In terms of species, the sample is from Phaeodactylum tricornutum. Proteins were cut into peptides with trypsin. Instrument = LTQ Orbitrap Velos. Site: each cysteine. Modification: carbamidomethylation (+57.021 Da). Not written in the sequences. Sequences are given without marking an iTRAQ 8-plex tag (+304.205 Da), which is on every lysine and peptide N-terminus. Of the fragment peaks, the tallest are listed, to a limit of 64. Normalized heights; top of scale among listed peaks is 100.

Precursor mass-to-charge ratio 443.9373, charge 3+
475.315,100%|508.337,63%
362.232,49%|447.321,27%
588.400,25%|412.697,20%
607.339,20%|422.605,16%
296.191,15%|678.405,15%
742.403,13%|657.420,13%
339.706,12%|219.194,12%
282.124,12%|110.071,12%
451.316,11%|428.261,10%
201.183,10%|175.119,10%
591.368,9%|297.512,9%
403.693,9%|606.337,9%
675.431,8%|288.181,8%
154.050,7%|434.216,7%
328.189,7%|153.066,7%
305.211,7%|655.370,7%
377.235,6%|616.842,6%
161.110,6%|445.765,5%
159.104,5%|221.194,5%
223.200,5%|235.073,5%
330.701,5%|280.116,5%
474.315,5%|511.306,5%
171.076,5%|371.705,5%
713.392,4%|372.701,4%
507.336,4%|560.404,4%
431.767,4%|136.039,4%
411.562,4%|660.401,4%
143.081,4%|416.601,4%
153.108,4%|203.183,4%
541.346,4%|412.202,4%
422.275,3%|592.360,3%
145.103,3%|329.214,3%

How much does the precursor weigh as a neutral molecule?
The neutral mass is 1328.790 Da, from (m/z − 1.00728) × 3.

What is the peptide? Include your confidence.
GIISM[+15.9949]GK
Certainty: near certain
Not ruled out: none

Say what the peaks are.
y1 at 451.316, y2 at 508.337, y3 at 655.370, y3++ at 328.189, y4 at 742.403, y4++ at 371.705, b1 at 362.232, b2 at 475.315, b3 at 588.400, b4 at 675.431, y3-CH4SO++ at 296.191, y4-CH4SO at 678.405, y4-CH4SO++ at 339.706, b4-H2O at 657.420, a2 at 447.321, a3 at 560.404, prec-CH4SO+++ at 422.605, int SM[+15.9949] at 235.073, tag ion at 305.211

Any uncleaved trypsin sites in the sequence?
Zero missed sites.

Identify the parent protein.
Tr-type G domain-containing protein (PTTT1_LOCUS52612, A0A8J9TNN1), residues 262 to 268.

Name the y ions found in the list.
y1, y2, y3 and y4.